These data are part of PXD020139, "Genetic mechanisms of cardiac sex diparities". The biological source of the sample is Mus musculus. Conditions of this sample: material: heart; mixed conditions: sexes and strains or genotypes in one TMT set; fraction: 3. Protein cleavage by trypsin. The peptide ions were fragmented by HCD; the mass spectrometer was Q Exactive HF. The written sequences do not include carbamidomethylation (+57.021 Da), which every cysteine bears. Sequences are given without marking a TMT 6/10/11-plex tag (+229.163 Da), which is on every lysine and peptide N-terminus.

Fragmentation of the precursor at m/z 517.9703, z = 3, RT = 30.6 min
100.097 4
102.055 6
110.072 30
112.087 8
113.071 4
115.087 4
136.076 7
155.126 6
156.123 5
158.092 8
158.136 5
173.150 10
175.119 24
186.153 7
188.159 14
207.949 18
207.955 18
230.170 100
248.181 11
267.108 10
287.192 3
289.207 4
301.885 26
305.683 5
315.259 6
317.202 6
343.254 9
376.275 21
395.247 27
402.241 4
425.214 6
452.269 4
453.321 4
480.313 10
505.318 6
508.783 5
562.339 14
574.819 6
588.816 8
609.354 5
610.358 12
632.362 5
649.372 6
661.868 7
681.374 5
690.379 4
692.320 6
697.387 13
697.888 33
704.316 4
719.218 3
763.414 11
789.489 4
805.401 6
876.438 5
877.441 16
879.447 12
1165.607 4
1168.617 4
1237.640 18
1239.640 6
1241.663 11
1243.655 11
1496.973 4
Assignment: SKDNSGEK [99%]
PTMs: only the fixed ones | Formula: C57[13C]12H117N14[15N]3O22 | Mass error: +1.2 ppm | Source protein: Histone deacetylase 2 (Hdac2, P70288) | Position in protein: 467-474 | Organism: Mus musculus | Order not fixed by the main ion series: K2-D3
Fragment assignments:
mz,ion
102.055,Imm-E
230.170,tag ion
289.207,a1
317.202,b1
376.275,y1
395.247,b3²⁺
452.269,b4²⁺
505.318,y2
562.339,y3
588.816,b7²⁺
649.372,y4
763.414,y5
789.489,b3